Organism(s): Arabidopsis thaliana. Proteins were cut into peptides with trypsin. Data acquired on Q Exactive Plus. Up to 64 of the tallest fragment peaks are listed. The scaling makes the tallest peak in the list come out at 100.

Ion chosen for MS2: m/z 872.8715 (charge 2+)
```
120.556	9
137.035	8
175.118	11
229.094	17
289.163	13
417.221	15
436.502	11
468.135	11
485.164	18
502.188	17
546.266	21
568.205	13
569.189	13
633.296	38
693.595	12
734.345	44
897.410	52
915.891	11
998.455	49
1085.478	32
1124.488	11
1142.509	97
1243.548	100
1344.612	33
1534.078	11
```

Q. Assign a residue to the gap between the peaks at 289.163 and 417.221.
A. The residue matching the gap of 128.058 is glutamine (Q), residue mass 128.059.

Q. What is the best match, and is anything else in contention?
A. GDNNTTGSTYTSEQNR [very strong]

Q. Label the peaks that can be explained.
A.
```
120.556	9 [n/a]
137.035	8 [n/a]
175.118	11 [y1]
229.094	17 [int(NN)]
289.163	13 [y2]
417.221	15 [y3]
436.502	11 [n/a]
468.135	11 [n/a]
485.164	18 [b5-NH3]
502.188	17 [b5]
546.266	21 [y4]
568.205	13 [n/a]
569.189	13 [n/a]
633.296	38 [y5]
693.595	12 [n/a]
734.345	44 [y6]
897.410	52 [y7]
915.891	11 [n/a]
998.455	49 [y8]
1085.478	32 [y9]
1124.488	11 [y10-H2O]
1142.509	97 [y10]
1243.548	100 [y11]
1344.612	33 [y12]
1534.078	11 [n/a]
```

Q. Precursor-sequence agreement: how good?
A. From the calculated m/z, 872.8721, an error of -0.7 ppm follows.

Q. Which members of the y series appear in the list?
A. y1, y2, y3, y4, y5, y6, y7, y8, y9, y10, y11 and y12.

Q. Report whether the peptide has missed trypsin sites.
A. Missed sites: 0.